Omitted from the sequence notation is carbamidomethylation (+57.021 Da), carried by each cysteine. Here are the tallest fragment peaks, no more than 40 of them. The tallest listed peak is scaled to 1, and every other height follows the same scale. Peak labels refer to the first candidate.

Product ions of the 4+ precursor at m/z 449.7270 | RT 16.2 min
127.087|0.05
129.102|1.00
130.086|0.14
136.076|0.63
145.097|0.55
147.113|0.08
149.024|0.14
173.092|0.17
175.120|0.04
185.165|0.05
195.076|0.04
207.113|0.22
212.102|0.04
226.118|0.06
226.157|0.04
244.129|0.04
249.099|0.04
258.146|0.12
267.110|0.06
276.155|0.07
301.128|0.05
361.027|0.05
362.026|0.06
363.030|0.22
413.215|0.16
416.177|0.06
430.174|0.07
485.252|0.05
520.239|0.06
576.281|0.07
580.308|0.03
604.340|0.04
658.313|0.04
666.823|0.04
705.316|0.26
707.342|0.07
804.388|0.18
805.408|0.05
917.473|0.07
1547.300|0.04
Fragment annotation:
* 129.10 = y1-H2O
* 130.09 = y1-NH3
* 136.08 = Y immonium
* 145.10 = a2
* 147.11 = y1
* 173.09 = b2
* 207.11 = y3 2+
* 244.13 = int. KD
* 249.10 = int. HE-H2O
* 258.15 = y2-H2O
* 267.11 = int. HE
* 276.16 = y2
* 301.13 = int. YH
* 413.22 = y3
* 416.18 = int. KDGD
* 430.17 = int. EYH
* 576.28 = y4
* 658.31 = y11-NH3 2+
* 666.82 = y11 2+
* 705.32 = y5
* 804.39 = y6
* 917.47 = y7
Top candidate: TAYKDGDKLVEYHEK
Estimated confidence: secure
Molecular formula: C80H122N20O27 | Matched intensity: 78% | Bond coverage: 9 of 14 | Protein match: Acyl-coenzyme A dehydrogenase (PHATRDRAFT_11014, B7FTR6) | Protein's organism: Phaeodactylum tricornutum

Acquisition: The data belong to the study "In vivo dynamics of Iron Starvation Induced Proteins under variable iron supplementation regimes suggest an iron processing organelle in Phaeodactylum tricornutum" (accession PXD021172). The sample material stems from Phaeodactylum tricornutum. The proteins underwent trypsin digestion. Run on Q Exactive Plus.